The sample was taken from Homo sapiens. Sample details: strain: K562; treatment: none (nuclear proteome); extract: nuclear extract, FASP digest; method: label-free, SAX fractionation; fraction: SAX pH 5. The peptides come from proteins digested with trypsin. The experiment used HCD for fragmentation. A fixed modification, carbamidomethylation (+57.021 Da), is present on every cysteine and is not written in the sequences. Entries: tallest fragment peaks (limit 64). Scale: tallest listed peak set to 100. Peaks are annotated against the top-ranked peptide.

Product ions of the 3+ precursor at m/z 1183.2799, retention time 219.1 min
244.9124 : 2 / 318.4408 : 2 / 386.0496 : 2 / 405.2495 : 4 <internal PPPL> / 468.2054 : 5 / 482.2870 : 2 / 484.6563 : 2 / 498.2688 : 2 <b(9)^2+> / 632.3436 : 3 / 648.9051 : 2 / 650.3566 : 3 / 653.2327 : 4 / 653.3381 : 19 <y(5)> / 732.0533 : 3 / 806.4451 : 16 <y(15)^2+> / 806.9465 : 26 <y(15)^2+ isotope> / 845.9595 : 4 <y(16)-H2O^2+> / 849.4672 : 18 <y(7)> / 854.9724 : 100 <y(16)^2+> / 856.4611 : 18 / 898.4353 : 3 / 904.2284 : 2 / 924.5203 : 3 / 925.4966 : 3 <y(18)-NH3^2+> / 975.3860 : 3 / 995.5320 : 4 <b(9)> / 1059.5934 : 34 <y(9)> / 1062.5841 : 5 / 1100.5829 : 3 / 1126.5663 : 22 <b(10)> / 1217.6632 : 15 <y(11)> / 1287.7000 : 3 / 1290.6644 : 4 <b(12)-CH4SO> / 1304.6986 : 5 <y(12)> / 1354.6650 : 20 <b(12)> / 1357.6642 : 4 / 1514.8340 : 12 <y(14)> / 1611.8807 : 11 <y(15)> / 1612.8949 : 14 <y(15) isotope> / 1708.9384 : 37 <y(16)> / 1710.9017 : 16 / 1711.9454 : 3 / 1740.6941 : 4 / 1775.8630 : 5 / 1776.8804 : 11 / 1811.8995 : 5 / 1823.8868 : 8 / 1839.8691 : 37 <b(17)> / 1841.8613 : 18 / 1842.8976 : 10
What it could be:
- M[Oxidation]LERPPALAMPMPTEGTPPPLSGTPIPVPAYFR	high
Mods: oxidation on M1; Elemental formula: C162H255N39O44S3; Precursor error: +2.9 ppm; Bonds covered: 11 of 32; Protein: Membrane-associated tyrosine- and threonine-specific cdc2-inhibitory kinase (PKMYT1, Q99640); Precursor neutral mass: 3546.818 Da; Order not shown by the fragments: M1-A9, P11-M12, P13-T17, P20-L21, G23-T24, P25-I26, P27-V28, P29-R33